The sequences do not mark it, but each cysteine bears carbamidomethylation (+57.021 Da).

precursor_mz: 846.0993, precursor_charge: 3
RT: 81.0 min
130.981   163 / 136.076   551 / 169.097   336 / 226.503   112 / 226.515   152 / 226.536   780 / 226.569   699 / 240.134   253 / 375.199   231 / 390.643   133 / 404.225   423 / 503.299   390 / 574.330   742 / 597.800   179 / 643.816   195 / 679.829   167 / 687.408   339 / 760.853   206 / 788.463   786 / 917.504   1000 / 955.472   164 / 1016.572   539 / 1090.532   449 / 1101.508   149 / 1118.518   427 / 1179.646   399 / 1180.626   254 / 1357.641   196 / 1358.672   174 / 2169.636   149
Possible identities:
* GNENRPSLSYPAAYVETIAVGATR 0.90
Theoretical neutral mass: 2535.2718 Da
Precursor mass error: +1.7 ppm
Backbone bonds with an ion: 11 of 23
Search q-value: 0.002
Peptide ends: one end was not made by the enzyme
Order taken from the database: G1-S9, P11-A12, G21-R24
Marked peaks:
mz,ion
917.504,y9
788.463,y8
574.330,y6
136.076,imm Y
1016.572,y10
1090.532,a10
1118.518,b10
404.225,y4
1179.646,y11
503.299,y5
687.408,y7
169.097,int PA
240.134,int PAA
760.853,b14 2+
1357.641,b13
643.816,b12 2+
955.472,b9
1101.508,b10-NH3

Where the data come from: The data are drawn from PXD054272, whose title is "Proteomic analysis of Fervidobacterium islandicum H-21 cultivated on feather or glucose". In terms of species, the sample is from Fervidobacterium islandicum. The study asks which enzymes the thermophilic anaerobe Fervidobacterium islandicum H-21 uses to degrade feather keratin. Cells were grown with chicken feather or glucose as sole carbon source, and the cellular proteome and exoproteome were compared by label-free shotgun proteomics. Sample details: strain: H-21; genome: CP126499. Proteolysis was carried out with trypsin. Tandem mass spectra were obtained on Orbitrap Exploris 480.